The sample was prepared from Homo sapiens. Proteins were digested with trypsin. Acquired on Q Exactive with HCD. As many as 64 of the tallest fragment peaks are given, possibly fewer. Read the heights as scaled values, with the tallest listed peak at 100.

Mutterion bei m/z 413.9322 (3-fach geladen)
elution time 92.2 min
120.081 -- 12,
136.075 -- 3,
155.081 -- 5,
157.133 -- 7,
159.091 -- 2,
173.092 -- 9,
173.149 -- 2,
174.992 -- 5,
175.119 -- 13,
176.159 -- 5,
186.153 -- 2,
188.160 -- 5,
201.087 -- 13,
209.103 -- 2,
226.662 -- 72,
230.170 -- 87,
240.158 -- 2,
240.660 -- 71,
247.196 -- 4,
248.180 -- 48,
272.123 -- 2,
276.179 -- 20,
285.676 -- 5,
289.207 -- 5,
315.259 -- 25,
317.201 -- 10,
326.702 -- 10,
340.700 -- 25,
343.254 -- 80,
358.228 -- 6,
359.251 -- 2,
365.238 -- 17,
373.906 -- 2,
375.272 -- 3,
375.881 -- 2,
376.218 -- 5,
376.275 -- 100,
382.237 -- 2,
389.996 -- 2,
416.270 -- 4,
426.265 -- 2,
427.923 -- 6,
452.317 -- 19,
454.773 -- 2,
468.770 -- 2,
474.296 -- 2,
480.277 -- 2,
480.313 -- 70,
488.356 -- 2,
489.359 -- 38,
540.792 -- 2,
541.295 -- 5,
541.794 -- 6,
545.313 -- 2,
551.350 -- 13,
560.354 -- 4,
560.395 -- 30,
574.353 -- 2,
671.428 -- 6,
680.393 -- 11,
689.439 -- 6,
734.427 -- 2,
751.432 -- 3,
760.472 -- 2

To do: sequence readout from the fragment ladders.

The precursor has m/z 413.9322 and charge 3+, which gives a neutral mass of 1238.775 Da.

Starting from water plus a proton (19.018), the y series reads from the C-terminus:
y1 376.275: +357.257 = K(+229.16)
y2 489.359: +113.084 = L/I
y3 560.395: +71.036 = A
y4 689.439: +129.044 = E
y5 760.472: +71.033 = A
Gap between the last y ion and the whole peptide (MH+): 479.31 = a gap that fits H + L/I, after taking off the terminal +229.16 (order open)

Stepping through the b ions from the N-terminus, beginning from a proton (1.007):
b1 343.254: +342.247 = L/I with the terminal +229.16
b2 480.313: +137.059 = H
b3 551.350: +71.037 = A
b4 680.393: +129.043 = E
b5 751.432: +71.039 = A
Spacing between the final b ion and MH+ minus water: 470.34 = a gap that fits K(+229.16) + L/I (order open)

The peptide comes out as [TMT6plex]-LHAEAIK[TMT6plex], calculated mass 1238.775 Da. The mass differences alone cannot distinguish L from I.

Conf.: 0.99
Assigned peaks: 376.275 is y1 | 489.359 is y2 | 560.395 is y3 | 689.439 is y4 | 760.472 is y5 | 343.254 is b1 | 480.313 is b2 | 240.660 is b2++ | 551.350 is b3 | 276.179 is b3++ | 680.393 is b4 | 340.700 is b4++ | 751.432 is b5 | 376.218 is b5++ | 359.251 is y1-NH3 | 671.428 is y4-H2O | 315.259 is a1 | 452.317 is a2 | 173.092 is int(AE-CO) | 201.087 is int(AE) | 209.103 is int(HA) | 272.123 is int(AEA) | 230.170 is intact tag